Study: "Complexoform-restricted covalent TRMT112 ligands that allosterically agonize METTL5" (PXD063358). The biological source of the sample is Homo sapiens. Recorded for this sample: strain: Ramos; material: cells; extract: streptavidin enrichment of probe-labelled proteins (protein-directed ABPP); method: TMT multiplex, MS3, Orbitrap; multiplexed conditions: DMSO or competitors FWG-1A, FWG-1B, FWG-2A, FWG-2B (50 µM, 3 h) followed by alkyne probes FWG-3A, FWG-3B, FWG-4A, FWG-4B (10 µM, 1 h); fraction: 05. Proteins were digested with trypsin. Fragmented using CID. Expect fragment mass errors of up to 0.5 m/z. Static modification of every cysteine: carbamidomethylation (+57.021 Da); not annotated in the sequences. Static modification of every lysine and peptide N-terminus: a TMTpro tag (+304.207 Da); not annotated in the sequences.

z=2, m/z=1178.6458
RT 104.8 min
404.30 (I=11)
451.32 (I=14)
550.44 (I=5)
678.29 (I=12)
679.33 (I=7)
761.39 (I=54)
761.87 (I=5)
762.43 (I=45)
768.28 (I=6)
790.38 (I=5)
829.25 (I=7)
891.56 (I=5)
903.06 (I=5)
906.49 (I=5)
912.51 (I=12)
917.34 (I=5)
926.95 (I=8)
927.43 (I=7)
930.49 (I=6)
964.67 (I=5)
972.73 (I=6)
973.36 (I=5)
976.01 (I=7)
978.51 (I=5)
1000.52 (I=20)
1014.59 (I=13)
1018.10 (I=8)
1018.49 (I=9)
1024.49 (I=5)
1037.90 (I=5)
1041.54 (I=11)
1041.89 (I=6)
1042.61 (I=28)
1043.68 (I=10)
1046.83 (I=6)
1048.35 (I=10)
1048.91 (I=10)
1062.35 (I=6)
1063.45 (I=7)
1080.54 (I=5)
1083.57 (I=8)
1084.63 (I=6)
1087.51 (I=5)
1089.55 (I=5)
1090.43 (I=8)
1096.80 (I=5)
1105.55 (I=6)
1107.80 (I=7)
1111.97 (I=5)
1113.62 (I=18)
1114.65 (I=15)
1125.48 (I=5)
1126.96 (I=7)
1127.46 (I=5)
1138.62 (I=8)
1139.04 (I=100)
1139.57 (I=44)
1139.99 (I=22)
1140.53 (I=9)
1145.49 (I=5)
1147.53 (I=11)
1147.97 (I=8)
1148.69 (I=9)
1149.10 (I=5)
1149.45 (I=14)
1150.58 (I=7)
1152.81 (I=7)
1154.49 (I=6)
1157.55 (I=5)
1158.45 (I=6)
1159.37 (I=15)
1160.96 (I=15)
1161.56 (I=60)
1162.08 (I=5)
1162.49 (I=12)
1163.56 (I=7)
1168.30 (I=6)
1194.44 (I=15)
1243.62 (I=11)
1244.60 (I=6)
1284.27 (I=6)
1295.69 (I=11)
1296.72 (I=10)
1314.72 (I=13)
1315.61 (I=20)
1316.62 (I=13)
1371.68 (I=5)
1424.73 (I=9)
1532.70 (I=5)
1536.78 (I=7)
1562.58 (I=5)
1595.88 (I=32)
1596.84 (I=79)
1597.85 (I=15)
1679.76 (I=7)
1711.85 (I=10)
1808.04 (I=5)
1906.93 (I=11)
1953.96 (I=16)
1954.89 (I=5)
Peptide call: VLEDPAIASDESFGAVK
Confidence: 99%
Alternatives: none close
Chemical formula: C93[13C]14H172N20[15N]4O34
Intensity explained: 29%
Backbone bonds with an ion: 9 of 16
Protein match: NAD kinase (NADK, O95544)
Position in protein: 142-158
Organism: Homo sapiens
Observed mass: 2355.277 Da
Order not fixed by the main ion series: L2-D4, P5-I7, S9-D10, S12-F13, G14-A15
Annotation:
b1 404.30
y1 451.32
y2 550.44
y4 678.29
b4 761.39
y6 912.51
a7 1014.59
y7 1041.54
b7 1042.61
b7 13C 1043.68
b8 1113.62
b8 13C 1114.65
y8-H2O 1138.62
y8-NH3 1139.57
y9 1243.62
y9 13C 1244.60
y10 1314.72
b10 1315.61
b10 13C 1316.62
y13 1595.88